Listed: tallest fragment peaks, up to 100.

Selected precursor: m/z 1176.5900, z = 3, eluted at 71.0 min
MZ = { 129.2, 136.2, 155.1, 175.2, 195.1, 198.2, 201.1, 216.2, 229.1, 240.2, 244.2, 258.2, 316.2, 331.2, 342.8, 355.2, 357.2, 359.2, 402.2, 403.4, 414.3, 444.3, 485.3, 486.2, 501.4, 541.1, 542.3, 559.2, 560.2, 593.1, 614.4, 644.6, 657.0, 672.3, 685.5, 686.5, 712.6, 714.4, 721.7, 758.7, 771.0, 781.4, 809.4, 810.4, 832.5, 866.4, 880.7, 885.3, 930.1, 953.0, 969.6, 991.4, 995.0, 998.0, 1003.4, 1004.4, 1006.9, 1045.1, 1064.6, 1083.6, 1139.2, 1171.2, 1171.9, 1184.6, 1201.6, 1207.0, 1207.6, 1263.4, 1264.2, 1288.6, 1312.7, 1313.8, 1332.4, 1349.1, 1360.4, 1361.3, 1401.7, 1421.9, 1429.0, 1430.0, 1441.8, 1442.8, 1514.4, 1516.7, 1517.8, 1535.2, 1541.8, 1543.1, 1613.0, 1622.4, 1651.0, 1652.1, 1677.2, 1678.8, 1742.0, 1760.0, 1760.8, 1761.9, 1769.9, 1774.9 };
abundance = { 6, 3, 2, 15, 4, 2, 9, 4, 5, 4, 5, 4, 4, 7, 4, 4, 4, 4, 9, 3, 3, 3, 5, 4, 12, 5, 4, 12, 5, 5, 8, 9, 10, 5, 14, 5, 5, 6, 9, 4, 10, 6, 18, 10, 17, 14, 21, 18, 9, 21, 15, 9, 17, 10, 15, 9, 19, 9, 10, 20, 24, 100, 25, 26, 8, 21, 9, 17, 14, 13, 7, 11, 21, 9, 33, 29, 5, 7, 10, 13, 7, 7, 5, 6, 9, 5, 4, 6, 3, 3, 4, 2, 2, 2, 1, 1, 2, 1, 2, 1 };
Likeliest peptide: DLSQDIHGHLGDIDQDVEVEKTNHFAIVNLR, probability 99%
PTMs: none
Formula: C152H239N45O52
Matched intensity: 53%
Precursor neutral mass: 3526.748 Da
Order taken from the database: D1-L2, G11-D12, Q15-D16, N29-L30
Identified fragments: y1 at 175.2 | a2 at 201.1 | b2 at 229.1 | b3 at 316.2 | y3 at 402.2 | b4 at 444.3 | y8++ at 485.3 | y4 at 501.4 | b5 at 559.2 | b5 iso1 at 560.2 | y10++ at 593.1 | y5 at 614.4 | y11++ at 657.0 | b6 at 672.3 | y6 at 685.5 | y6 iso1 at 686.5 | y13++ at 771.0 | a7 at 781.4 | b7 at 809.4 | b7 iso1 at 810.4 | y7 at 832.5 | b8 at 866.4 | b16++ at 880.7 | y15++ at 885.3 | b17++ at 930.1 | y25+++ at 953.0 | y8 at 969.6 | y17-NH3++ or y17-H2O++ at 998.0 | b9 at 1003.4 | b9 iso1 at 1004.4 | y17++ at 1006.9 | y9 at 1083.6 | y10 at 1184.6 | y21++ at 1207.0 | y22++ at 1263.4 | b12 at 1288.6 | y11 at 1312.7 | b24++ at 1349.1 | y24++ at 1360.4 | b13 at 1401.7 | y25++ at 1429.0 | y12 at 1441.8 | y12 iso1 at 1442.8 | b27++ at 1514.4 | b14 at 1516.7 | b30++ at 1677.2

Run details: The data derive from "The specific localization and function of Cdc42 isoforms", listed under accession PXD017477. Source organism: Homo sapiens. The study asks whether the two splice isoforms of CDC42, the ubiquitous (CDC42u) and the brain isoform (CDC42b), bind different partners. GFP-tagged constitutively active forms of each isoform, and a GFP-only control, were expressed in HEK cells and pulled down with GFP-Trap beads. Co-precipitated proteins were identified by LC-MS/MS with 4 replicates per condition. GFP-Trap pull-down from transfected HEK cell lysates, on-bead trypsin/LysC digestion, C18 StageTip desalting; nanoLC C18 50 cm, 100 min gradient, Orbitrap Fusion with HCD and ion-trap MS/MS; Sequest HT/Proteome Discoverer search results (.msf). Conditions of this sample: strain: HEK; material: cell lysate; extract: GFP-Trap immunoprecipitation, on-bead trypsin/LysC digest; time: 2 days after transfection. Protease: trypsin. Instrument = Orbitrap Fusion; fragmentation = HCD. Fragment m/z values are accurate only to about 0.5.